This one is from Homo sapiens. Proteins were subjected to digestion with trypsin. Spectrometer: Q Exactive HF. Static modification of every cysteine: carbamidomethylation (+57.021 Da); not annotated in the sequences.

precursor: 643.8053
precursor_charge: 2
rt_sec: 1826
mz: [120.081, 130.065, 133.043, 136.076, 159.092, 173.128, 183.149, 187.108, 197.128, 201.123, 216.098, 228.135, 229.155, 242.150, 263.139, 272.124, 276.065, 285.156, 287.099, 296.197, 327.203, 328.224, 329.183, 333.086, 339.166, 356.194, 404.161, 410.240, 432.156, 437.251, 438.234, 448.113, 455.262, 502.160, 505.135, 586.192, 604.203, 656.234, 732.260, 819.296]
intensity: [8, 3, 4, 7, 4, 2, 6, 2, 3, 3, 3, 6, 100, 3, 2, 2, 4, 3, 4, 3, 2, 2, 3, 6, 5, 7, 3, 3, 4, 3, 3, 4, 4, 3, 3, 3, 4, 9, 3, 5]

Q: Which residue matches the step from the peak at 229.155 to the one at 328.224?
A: A gap of 99.069 fits valine (V), residue mass 99.068.

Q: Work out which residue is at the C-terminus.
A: Residue: leucine or isoleucine (L/I).

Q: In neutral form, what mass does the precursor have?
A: The value is 1285.596 Da, the product of (m/z − 1.00728) and 2.

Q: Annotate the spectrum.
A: 229.16 y2; 328.22 y3; 333.09 b3; 448.11 b4; 505.14 b5; 604.20 b6; 732.26 b7; 586.19 b6-H2O; 197.13 int. VP; 228.14 int. VQ; 242.15 int. QI; 272.12 int. DGV; 276.07 int. DC; 285.16 int. GVQ; 327.20 int. INV; 356.19 int. QIN; 432.16 int. CDGV; 455.26 int. VQIN; 133.04 immonium C(cam)

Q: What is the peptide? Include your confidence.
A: GDCDGVQINVPI
Estimated confidence: 0.99
Not ruled out: -